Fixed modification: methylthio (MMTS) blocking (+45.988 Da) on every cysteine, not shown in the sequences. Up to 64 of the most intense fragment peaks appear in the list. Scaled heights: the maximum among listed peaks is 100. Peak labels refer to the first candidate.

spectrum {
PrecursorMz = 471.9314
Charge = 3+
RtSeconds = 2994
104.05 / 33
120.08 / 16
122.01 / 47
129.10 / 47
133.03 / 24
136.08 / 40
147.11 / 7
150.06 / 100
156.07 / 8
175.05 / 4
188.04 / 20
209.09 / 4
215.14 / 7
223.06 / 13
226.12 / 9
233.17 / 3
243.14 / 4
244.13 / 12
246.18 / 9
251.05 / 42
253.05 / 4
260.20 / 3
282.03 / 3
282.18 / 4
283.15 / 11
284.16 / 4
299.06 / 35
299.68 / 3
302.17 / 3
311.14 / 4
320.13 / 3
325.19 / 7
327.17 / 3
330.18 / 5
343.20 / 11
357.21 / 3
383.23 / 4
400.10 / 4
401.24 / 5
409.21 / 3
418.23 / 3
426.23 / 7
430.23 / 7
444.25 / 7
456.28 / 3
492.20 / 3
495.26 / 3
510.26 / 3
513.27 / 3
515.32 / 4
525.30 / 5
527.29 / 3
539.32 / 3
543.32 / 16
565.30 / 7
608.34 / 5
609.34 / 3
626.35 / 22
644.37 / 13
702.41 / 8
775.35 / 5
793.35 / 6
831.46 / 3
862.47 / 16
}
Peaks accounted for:
y1-H2O 129.10
imm(Y) 136.08
imm(F) 120.08
y10-H2O^2 543.32
y8 862.47
a2 283.15
y3-H2O 343.20
y2 246.18
y5 565.30
y1 147.11
b5^2 325.19
b2 311.14
y4 418.23
b9^2 527.29
internal FGD 320.13
Call: YFIKPTVFGDVK, 85%
Modified residues: none
Precursor mass error: +1.4 ppm
Cleavages seen: 8 of 11
Protein match: Potassium-activated aldehyde dehydrogenase, mitochondrial (ALD4, P46367)
Location: 401-412
Species: Saccharomyces cerevisiae
Neutral mass: 1412.772 Da
Residues whose order the peaks leave open: Y1-F2, I3-K4, T6-V7

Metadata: Source organism: Saccharomyces cerevisiae. Sample conditions: material: mitochondria; method: Orbitrap Exploris 480, DDA positive mode. The proteins had been digested by trypsin.